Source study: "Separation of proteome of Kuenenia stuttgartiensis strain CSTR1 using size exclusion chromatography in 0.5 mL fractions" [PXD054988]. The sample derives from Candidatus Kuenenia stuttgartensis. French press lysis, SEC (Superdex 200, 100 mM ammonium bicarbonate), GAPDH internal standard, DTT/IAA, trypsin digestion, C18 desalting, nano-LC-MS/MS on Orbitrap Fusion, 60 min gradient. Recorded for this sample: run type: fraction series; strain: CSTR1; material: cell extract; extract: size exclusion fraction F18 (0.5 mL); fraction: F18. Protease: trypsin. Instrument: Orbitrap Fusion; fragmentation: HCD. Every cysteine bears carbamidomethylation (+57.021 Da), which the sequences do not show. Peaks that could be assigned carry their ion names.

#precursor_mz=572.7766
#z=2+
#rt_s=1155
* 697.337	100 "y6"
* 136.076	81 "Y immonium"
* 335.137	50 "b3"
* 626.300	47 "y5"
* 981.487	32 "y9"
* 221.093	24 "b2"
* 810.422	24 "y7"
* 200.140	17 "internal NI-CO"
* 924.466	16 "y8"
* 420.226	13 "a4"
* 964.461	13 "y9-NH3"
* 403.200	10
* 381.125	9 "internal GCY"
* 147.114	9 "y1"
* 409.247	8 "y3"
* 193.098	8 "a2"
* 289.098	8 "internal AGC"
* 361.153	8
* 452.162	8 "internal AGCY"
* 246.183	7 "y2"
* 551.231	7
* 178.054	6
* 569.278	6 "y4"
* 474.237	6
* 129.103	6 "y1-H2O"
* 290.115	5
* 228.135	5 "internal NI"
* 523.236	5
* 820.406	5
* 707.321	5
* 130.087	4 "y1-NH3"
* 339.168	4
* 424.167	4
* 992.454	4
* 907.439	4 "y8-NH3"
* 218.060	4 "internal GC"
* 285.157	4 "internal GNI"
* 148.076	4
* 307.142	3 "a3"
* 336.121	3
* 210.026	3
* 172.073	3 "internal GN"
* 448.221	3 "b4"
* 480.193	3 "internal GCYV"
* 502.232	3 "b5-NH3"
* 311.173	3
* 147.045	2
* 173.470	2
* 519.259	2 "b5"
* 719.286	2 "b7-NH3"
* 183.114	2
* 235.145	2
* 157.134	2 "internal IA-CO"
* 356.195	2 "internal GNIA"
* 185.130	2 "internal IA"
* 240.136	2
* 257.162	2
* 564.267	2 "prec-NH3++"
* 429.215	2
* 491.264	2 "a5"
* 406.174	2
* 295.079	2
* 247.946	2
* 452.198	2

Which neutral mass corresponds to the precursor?
1143.539 Da, where the mass equals 2 times (m/z − 1.00728).

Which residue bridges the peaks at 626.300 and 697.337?
Peak-to-peak difference 71.037; matches alanine (A), residue mass 71.037.

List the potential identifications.
1) YGNIAGCYVK (confidence 0.99)

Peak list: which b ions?
b2, b3, b4 and b5.

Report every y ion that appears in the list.
y1, y2, y3, y4, y5, y6, y7, y8 and y9.

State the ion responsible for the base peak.
m/z 697.337 is assigned as y6, that is, the last 6 residues (AGCYVK), charge 1+.